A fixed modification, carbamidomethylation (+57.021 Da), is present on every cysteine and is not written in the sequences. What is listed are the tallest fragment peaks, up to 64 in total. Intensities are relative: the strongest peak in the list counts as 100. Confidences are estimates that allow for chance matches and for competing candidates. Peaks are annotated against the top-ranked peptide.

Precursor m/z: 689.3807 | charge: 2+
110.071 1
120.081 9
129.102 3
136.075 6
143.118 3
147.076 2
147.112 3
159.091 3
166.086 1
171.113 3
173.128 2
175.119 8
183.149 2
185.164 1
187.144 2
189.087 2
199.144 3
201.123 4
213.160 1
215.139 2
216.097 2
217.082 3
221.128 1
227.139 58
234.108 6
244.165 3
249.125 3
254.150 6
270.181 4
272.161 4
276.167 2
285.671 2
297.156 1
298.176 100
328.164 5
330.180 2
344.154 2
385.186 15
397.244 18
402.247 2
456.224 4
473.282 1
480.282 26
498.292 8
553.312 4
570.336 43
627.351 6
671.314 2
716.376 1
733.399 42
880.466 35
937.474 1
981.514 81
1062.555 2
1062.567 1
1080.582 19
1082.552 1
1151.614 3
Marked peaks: {"120.081": "imm(F)", "136.075": "imm(Y)", "143.118": "internal VA-CO", "171.113": "internal VA", "173.128": "internal VT-CO", "175.119": "y1", "199.144": "a2", "201.123": "internal VT", "221.128": "internal TF-CO", "227.139": "b2", "249.125": "internal TF", "254.150": "internal AVT-H2O", "270.181": "a3", "272.161": "internal AVT", "285.671": "y6(2+)", "297.156": "internal PAGA", "298.176": "b3", "397.244": "b4", "402.247": "y4", "473.282": "y5", "480.282": "b5-H2O", "498.292": "b5", "553.312": "y6-NH3", "570.336": "y6", "627.351": "b6-H2O", "716.376": "y7-NH3", "733.399": "y7", "880.466": "y8", "981.514": "y9", "1062.567": "y10-H2O", "1080.582": "y10", "1151.614": "y11"}
Interpretation: [Formyl]-VVAVTFYPAGAVR
Probability correct: 90%
Formula: C65H100N16O17
Error: +1.2 ppm
Share of listed intensity explained: 87%
Order taken from the database: V1-V2, G10-V12

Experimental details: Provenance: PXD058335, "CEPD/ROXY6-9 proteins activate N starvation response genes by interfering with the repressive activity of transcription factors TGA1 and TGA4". The biological source of the sample is Arabidopsis thaliana. Recorded for this sample: strain: Col-0; material: root; treatment: biotin 150 µM, 1 h; extract: streptavidin pull-down of biotinylated proteins. The proteins underwent trypsin digestion. These spectra were measured on Q Exactive HF. Fragment m/z values are singly charged equivalents where a charge could be assigned, and as recorded otherwise.